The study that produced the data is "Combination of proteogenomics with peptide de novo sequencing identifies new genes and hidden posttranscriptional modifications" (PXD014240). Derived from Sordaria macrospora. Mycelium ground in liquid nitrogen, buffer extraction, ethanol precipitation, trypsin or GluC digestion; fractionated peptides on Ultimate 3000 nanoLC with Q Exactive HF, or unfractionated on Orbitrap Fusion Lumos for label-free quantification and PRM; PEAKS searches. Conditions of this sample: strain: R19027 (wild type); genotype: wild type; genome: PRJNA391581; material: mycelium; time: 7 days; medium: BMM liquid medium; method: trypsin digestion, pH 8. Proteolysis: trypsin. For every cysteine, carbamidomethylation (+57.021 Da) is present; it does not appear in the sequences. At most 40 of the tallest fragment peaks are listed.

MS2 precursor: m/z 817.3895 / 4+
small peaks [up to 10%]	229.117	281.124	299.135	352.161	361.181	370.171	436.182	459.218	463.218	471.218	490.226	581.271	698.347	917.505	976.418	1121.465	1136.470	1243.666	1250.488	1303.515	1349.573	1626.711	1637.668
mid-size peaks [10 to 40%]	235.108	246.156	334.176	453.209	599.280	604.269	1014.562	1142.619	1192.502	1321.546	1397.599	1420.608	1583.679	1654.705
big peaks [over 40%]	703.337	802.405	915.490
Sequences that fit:
#1 SFVESEDEGRFNWAPNSATQVIVVNEDAR | near certain
Modifications: none
Elemental formula: C141H212N40O50
Precursor error: +0.4 ppm
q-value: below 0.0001
Neutral mass: 3265.529 Da
Assignments:
m/z 246.16: y_2
m/z 361.18: y_3
m/z 490.23: y_4
m/z 604.27: y_5
m/z 703.34: y_6
m/z 802.41: y_7
m/z 915.49: y_8
m/z 1014.56: y_9
m/z 1142.62: y_10
m/z 1243.67: y_11
m/z 235.11: b_2
m/z 334.18: b_3
m/z 463.22: b_4
m/z 1397.60: b_12
m/z 1583.68: b_13
m/z 1654.71: b_14
m/z 1626.71: a_14
m/z 229.12: int(VE)
m/z 281.12: int(PNS-H2O)
m/z 299.14: int(PNS)
m/z 370.17: int(APNS)
m/z 471.22: int(PNSAT)
m/z 599.28: int(PNSATQ)